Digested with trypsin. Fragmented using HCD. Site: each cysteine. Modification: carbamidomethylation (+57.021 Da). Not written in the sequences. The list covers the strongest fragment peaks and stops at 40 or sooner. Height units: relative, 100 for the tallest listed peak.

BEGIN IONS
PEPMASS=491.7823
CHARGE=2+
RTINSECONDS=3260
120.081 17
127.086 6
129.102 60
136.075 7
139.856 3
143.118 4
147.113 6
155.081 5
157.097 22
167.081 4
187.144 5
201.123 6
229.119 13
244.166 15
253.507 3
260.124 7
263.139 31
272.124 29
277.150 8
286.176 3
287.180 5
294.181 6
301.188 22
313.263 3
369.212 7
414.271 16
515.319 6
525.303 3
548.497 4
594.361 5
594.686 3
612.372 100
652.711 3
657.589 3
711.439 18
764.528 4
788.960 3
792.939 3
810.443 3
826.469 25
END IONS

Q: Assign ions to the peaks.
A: {"y1 +K": 147.113, "y2 +P": 244.166, "y3 +G": 301.188, "y4 +L": 414.271, "y5 +T": 515.319, "y6 +P": 612.372, "y7 +V": 711.439, "y8 +D": 826.469, "b1 +[Carbamyl]-I": 157.097, "b2 +D": 272.124, "y6-H2O": 594.361, "a1": 129.102, "internal GP-CO": 127.086, "internal GP": 155.081, "internal PTLG": 369.212}

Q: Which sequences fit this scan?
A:
  [Carbamyl]-IDVPTLGPK - 99%

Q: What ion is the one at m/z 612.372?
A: Assignment for m/z 612.372: y6, i.e. the last 6 residues (PTLGPK), charge 1+.

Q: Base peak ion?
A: At m/z 612.372 the ion is y6, which denotes the last 6 residues (PTLGPK), charge 1+.

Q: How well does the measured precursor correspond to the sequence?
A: Calc. m/z 491.7820, error +0.6 ppm.

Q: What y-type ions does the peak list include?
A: y1, y2, y3, y4, y5, y6, y7 and y8.